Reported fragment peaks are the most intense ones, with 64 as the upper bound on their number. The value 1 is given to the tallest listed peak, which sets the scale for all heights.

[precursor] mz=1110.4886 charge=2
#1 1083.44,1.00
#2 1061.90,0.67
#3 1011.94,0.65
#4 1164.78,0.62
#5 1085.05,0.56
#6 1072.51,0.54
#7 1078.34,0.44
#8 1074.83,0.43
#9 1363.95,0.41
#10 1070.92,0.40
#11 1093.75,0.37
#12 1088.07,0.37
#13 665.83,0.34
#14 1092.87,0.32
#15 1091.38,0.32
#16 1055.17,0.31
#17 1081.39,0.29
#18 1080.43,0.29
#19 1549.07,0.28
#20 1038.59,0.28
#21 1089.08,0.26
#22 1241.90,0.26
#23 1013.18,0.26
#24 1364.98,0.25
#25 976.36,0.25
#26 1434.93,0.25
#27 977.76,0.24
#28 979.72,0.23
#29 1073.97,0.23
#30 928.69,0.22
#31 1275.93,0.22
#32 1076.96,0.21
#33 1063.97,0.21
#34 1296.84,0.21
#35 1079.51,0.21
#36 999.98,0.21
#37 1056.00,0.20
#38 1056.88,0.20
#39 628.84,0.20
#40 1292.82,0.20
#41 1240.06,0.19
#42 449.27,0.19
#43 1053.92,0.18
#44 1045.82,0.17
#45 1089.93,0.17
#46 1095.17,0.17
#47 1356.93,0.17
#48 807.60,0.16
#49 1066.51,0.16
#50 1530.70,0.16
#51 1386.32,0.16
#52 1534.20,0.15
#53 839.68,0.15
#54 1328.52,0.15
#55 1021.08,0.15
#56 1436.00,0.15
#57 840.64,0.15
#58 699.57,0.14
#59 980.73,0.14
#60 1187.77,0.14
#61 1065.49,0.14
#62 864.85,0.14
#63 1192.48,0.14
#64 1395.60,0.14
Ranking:
#1 VVAASEDGGAAQGQGDGDGEAGSSK 90%
Chemical formula: C86H138N28O41
Monoisotopic mass: 2218.9574 Da
Mass error: +2.4 ppm
Cleavages seen: 9 of 24
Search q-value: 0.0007
Taxon: Selaginella moellendorffii
Annotated peaks: 449.27 y5, 807.60 y9, 839.68 b10-H2O, 928.69 b11, 976.36 y22++, 979.72 y11, 980.73 y11 13C, 1164.78 y13, 1241.90 b14, 1292.82 y14, 1363.95 y15, 1364.98 y15 13C, 1434.93 y16, 1436.00 y16 13C, 1549.07 y18

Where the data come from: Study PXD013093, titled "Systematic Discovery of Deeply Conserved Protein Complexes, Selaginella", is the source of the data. The sample derives from Selaginella moellendorffii. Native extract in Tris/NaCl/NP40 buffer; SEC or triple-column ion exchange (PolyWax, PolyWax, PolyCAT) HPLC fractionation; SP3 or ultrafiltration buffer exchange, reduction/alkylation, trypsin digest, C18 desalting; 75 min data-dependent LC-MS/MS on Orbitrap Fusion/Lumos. Experimental condition: run type: fraction series; material: green tissue; extract: native protein extract, size exclusion chromatography; fraction: SEC fraction 20. Proteins were digested with trypsin. Measured on Orbitrap Fusion Lumos. The fragment scans are low resolution (about ±0.5 m/z).